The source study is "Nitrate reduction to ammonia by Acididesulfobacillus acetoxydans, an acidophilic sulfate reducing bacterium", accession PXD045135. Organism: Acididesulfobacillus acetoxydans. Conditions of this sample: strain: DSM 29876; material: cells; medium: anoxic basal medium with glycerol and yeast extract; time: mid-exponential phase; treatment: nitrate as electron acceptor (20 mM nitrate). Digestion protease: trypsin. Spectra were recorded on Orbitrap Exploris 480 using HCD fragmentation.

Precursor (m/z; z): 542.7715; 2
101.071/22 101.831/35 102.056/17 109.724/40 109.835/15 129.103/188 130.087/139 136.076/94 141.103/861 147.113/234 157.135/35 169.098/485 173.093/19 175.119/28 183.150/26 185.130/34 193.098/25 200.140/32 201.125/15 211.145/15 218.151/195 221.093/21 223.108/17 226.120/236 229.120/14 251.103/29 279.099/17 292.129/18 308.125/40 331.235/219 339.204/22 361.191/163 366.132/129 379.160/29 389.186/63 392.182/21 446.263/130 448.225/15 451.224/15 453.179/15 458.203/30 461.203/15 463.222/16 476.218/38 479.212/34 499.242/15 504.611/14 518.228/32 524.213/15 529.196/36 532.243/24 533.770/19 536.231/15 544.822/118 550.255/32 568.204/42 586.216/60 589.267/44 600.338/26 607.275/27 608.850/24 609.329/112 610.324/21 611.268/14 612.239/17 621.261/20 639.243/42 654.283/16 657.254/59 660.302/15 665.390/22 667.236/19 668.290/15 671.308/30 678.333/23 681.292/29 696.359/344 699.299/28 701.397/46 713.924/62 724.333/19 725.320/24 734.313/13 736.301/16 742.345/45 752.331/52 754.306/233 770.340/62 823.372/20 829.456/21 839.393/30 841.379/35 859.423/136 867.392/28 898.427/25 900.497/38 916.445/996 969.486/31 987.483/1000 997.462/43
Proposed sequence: PAGYSYDLAK
Est. probability: 99%
Modified residues: none; Mass error: +4.4 ppm; Bond coverage: 9 of 9; Source protein: Periplasmic oligopeptide-binding protein (DEACI_1014, A0A8S0WWL1); Location: 377-386; Neutral mass: 1083.528 Da; Specificity: one end was not made by the enzyme
Ions assigned:
147.113 → y1
218.151 → y2
331.235 → y3
446.263 → y4
609.329 → y5
696.359 → y6
859.423 → y7
916.445 → y8
987.483 → y9
169.098 → b2
226.120 → b3
389.186 → b4
476.218 → b5
754.306 → b7
867.392 → b8
129.103 → y1-18
130.087 → y1-17
200.140 → y2-18
201.125 → y2-17
898.427 → y8-18
458.203 → b5-18
736.301 → b7-18
141.103 → a2
361.191 → a4
839.393 → a8
533.770 → precursor-18(2+)
157.135 → int LA-28
185.130 → int LA
193.098 → int GY-28
221.093 → int GY
223.108 → int YS-28
229.120 → int DL
251.103 → int YS
279.099 → int YD
292.129 → int AGY
308.125 → int GYS
366.132 → int SYD
379.160 → int AGYS
392.182 → int YDL
463.222 → int YDLA
529.196 → int YSYD
136.076 → immonium Y